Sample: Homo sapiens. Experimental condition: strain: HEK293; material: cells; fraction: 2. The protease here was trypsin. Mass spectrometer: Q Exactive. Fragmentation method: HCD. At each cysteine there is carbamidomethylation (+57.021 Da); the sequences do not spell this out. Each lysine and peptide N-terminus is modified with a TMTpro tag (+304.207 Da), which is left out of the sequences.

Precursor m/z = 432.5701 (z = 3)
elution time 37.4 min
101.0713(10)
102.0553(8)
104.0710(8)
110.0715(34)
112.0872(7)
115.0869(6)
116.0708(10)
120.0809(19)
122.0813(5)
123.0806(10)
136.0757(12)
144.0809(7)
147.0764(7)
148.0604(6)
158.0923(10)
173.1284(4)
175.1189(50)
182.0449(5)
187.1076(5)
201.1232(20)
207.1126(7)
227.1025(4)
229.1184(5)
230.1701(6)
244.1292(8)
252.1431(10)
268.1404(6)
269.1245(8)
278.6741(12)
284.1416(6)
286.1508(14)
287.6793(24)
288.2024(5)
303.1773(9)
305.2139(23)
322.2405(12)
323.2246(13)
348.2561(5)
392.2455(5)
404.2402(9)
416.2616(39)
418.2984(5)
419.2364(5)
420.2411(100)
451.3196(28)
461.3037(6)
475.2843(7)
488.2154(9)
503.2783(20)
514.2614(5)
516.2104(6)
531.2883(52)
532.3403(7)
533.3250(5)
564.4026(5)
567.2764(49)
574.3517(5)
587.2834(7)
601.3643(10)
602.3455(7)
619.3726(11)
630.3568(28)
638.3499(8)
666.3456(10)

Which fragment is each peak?
y1 +R 175.1189
y2 +Q 303.1773
y3 +I 416.2616
y4 +D 531.2883
y5 +V 630.3568
b1 +D 420.2411
b2 +M[Oxidation] 567.2764
b3 +V 666.3456
y1-NH3 158.0923
y2-NH3 286.1508
y4-NH3 514.2614
b2-CH4SO 503.2783
b3-CH4SO 602.3455
a1 392.2455
a3 638.3499
internal DI-CO 201.1232
internal DI 229.1184
imm Q 101.0713
imm R-NH3 112.0872
intact tag 305.2139

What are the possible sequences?
DM[Oxidation]VVDIQR (confident, 99%)

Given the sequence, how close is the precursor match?
The m/z should be 432.5698 in theory, so the error is +0.7 ppm.

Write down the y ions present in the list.
y1, y2, y3, y4 and y5.

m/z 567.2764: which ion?
At m/z 567.2764: b2, corresponding to the first 2 residues (DM), charge 1+.